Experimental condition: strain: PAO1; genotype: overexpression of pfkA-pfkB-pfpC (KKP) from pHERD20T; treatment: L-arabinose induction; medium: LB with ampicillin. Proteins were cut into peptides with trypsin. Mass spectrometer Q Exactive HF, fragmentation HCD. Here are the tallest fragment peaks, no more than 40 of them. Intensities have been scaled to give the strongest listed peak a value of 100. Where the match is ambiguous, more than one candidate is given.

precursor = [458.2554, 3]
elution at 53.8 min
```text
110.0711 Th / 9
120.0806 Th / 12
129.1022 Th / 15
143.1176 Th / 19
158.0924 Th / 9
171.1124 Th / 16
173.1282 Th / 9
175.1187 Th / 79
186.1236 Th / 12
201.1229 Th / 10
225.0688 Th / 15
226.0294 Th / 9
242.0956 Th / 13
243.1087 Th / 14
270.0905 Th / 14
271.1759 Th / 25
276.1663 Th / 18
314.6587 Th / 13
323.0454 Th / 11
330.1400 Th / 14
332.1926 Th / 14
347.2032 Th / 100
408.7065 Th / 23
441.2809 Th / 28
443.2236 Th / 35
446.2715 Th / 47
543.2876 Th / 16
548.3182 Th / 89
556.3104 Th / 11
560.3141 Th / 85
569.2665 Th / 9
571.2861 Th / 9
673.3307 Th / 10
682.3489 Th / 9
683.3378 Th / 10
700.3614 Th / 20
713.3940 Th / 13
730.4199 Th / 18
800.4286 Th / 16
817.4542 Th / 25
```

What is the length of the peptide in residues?
A total of 13 residues.

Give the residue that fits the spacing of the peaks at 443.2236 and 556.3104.
The gap amounts to 113.0868; the matching residue is leucine or isoleucine (L/I) at residue mass 113.0841.

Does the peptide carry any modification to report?
No, none to report.

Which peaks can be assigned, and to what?
175.1187: y1+ +R, 276.1663: y2+ +T, 347.2032: y3+ +A, 446.2715: y4+ +V, 560.3141: y5+ +N, 730.4199: y7+ +GL, 817.4542: y8+ +S, 201.1229: b2+ +LS, 443.2236: b4+ +NQ, 556.3104: b5+ +I, 700.3614: b7+ +SG, 158.0924: y1-NH3+, 543.2876: y5-NH3+, 713.3940: y7-NH3+, 800.4286: y8-NH3+, 682.3489: b7-H2O+, 683.3378: b7-NH3+, 173.1282: a2+, 143.1176: internal-GL-CO, 171.1124: internal-GL, 243.1087: internal-NQ, 330.1400: internal-SNQ

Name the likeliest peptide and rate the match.
LSNQISGLNVATR - 99%

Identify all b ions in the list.
b2, b4, b5 and b7.

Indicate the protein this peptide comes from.
B-type flagellin (fliC, P72151), residues 54 to 66.